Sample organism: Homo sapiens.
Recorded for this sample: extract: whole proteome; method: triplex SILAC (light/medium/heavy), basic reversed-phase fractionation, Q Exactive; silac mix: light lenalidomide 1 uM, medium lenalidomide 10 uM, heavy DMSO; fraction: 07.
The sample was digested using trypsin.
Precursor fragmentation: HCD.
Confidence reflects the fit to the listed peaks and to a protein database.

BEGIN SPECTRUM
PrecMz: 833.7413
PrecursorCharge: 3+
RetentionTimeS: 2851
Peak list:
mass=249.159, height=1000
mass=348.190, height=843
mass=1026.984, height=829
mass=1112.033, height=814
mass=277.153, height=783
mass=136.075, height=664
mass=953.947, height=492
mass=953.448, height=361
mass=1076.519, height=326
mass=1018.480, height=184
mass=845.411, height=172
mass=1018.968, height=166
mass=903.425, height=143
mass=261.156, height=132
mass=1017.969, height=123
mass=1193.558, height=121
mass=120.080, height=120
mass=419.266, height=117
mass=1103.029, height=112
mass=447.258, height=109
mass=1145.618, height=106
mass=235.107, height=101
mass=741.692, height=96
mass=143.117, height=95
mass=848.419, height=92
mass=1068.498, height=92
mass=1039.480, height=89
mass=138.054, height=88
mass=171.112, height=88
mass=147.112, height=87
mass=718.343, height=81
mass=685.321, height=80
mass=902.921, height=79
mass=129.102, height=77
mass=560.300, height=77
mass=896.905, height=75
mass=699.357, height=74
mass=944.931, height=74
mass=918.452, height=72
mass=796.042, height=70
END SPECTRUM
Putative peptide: LYAVFTDYEHDKVSRDEAVNK
P(correct): 99%
Could also be: none found
Modifications: none
Elemental formula: C111H167N29O37
Mass error: -2.3 ppm
Matched intensity: 92%
Source protein: Polyribonucleotide nucleotidyltransferase 1, mitochondrial (PNPT1, Q8TCS8)
Residues whose order the peaks leave open: Y8-E9, H10-D11, K12-V13, S14-D16, E17-V19
Labelled peaks:
120.080: F immonium
129.102: y1-H2O
136.075: Y immonium
143.117: internal AV-CO
147.112: y1
171.112: internal AV
235.107: internal YA
249.159: a2
261.156: y2
277.153: b2
348.190: b3
419.266: a4
447.258: b4
560.300: y5
699.357: y12(2+)
741.692: y19(3+)
796.042: y20(3+)
845.411: y14(2+)
902.921: y15(2+)
903.425: y15(2+) M+1
918.452: y8
944.931: y16-NH3(2+)
953.448: y16(2+)
953.947: y16(2+) M+1
1017.969: y17-H2O(2+)
1018.480: y17-NH3(2+)
1026.984: y17(2+)
1076.519: y18(2+)
1103.029: y19-H2O(2+)
1112.033: y19(2+)
1145.618: y10
1193.558: y20(2+)